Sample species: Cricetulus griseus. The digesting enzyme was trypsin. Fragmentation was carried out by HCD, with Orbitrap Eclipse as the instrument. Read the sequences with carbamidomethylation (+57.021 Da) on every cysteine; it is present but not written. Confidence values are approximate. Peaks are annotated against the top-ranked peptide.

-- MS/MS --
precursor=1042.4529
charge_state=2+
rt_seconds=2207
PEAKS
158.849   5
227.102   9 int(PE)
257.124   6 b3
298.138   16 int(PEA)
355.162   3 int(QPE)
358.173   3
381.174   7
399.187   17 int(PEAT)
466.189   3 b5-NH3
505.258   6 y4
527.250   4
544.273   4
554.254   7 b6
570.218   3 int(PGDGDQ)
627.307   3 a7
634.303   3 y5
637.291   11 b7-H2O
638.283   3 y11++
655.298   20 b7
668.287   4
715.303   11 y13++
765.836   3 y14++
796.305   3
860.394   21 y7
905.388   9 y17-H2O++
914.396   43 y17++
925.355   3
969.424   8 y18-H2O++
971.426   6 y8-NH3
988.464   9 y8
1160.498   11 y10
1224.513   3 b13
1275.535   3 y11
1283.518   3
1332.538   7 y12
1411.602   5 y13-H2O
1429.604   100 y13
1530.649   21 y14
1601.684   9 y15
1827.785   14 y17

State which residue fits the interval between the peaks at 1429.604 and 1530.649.
Between the peaks lies a gap of 101.045, matching threonine (T), for which the residue mass is 101.048.

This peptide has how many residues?
20 residues.

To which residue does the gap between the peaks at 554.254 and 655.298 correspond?
The step is 101.044; threonine (T) has residue mass 101.048 and matches it.

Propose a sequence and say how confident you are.
GAQPEATPGDGDQPEETQEK
Assignment confidence: confident

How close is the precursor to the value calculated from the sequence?
Error in ppm: -3.1 (calculated m/z 1042.4562).

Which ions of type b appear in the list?
b3, b6, b7 and b13.

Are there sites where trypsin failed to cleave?
No site was missed.

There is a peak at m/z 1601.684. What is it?
At m/z 1601.684 the ion is y15, which denotes the last 15 residues (ATPGDGDQPEETQEK), charge 1+.